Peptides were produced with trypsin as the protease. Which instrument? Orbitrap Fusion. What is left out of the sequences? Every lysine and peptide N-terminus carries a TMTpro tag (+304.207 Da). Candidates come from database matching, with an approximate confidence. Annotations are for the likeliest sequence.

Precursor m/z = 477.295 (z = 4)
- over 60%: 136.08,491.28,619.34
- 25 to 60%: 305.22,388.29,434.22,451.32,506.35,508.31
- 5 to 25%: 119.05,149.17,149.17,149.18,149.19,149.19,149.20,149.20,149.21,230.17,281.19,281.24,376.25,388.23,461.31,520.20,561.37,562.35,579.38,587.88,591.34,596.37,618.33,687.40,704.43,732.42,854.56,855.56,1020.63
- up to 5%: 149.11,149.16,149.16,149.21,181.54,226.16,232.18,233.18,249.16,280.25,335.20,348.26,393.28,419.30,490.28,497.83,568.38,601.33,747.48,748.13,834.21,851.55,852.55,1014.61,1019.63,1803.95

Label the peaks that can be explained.
y1+ +K at 451.32 | y1++ at 226.16 | y2+ +Q at 579.38 | y3++ +K at 506.35 | y4++ +Y at 587.88 | b1+ +A at 376.25 | b2+ +D at 491.28 | b3+ +Q at 619.34 | b4+ +L at 732.42 | y2-H2O+ at 561.37 | y2-NH3+ at 562.35 | y3-NH3++ at 497.83 | b3-H2O+ at 601.33 | a1+ at 348.26 | a3+ at 591.34 | a4+ at 704.43 | internal-YK-CO at 568.38 | internal-YK at 596.37 | Y immonium at 136.08 | tag ion at 305.22

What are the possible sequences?
ADQLYKQK
Match confidence: 99%

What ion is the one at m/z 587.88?
m/z 587.88 represents y4++, namely the last 4 residues (YKQK), charge 2+.

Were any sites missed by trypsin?
Cleavage did not occur after K6; the total is 1.

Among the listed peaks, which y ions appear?
y1, y2, y3 and y4.